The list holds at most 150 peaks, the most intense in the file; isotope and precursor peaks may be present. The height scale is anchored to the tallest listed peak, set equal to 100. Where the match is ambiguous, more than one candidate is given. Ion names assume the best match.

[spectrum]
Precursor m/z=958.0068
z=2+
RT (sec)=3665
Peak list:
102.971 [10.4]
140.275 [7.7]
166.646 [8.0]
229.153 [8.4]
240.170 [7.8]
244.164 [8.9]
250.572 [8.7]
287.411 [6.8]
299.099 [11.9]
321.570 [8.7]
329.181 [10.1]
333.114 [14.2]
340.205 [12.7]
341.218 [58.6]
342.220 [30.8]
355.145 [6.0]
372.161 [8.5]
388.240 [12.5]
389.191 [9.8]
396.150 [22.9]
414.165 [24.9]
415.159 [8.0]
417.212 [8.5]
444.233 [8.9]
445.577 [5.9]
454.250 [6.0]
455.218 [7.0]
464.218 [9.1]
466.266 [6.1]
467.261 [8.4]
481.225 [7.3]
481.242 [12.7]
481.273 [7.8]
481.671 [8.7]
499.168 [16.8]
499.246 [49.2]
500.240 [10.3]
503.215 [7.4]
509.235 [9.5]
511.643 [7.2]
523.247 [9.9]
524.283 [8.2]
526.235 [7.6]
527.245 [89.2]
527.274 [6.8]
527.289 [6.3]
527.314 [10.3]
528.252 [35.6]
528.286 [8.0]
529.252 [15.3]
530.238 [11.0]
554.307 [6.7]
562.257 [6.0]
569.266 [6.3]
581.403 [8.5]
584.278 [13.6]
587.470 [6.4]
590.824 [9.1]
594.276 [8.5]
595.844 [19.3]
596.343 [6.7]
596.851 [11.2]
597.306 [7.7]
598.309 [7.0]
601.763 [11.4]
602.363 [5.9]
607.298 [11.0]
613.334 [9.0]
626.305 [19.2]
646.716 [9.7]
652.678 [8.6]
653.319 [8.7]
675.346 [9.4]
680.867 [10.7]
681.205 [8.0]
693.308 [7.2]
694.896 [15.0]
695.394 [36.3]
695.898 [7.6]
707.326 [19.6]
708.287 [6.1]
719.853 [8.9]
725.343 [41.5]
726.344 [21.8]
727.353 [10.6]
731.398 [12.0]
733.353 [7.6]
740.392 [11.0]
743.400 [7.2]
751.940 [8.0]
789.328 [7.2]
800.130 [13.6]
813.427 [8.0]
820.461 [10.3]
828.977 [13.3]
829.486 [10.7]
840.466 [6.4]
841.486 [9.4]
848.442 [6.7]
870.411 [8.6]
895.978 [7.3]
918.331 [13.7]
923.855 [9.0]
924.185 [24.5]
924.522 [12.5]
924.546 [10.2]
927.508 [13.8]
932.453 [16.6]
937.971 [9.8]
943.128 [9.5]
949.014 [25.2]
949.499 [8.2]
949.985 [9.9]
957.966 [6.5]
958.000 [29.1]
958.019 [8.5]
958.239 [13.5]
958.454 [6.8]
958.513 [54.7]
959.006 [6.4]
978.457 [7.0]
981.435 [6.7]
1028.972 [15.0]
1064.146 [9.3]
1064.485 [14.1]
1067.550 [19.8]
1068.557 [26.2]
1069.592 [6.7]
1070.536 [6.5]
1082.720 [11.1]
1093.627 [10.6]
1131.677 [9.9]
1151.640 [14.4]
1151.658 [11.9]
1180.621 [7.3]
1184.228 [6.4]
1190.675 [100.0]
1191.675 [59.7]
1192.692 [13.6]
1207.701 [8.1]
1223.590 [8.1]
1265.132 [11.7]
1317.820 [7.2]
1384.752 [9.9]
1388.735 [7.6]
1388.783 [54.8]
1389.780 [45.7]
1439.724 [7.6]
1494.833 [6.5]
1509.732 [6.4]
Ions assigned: y(2) +PK 244.164; y(3) +P 341.218; y(5) +GE 527.289; y(11) 1093.627; y(12) +P 1190.675; y(12)++ 595.844; y(14) +PT 1388.783; y(14)++ 694.896; b(4) 414.165; b(5) +L 527.245; b(7) +PT 725.343; b(14) 1388.735; b(3)-H2O 299.099; b(4)-H2O 396.150; b(5)-H2O 509.235; b(7)-H2O 707.326; precursor-H2O++ 949.014; precursor-NH3++ 949.499; y(3) 13C 342.220; y(12)++ 13C 596.343; b(7) 13C 726.344; b(7) 13C2 727.353; y(12) 13C 1191.675; y(14) 13C 1389.780
Best candidate: [+57.0215]-DSGPLPTPPGVSLLGEPPK [less likely]
Neutral mass: 1913.999 Da

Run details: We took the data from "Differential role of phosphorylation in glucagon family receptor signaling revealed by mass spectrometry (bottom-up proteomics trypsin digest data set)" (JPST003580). Sample: Homo sapiens. Sample conditions: strain: FreeStyle 293-F; material: cells; treatment: GIP (1-42); dose: 1 µM; time: 10 min. Digestion enzyme: trypsin.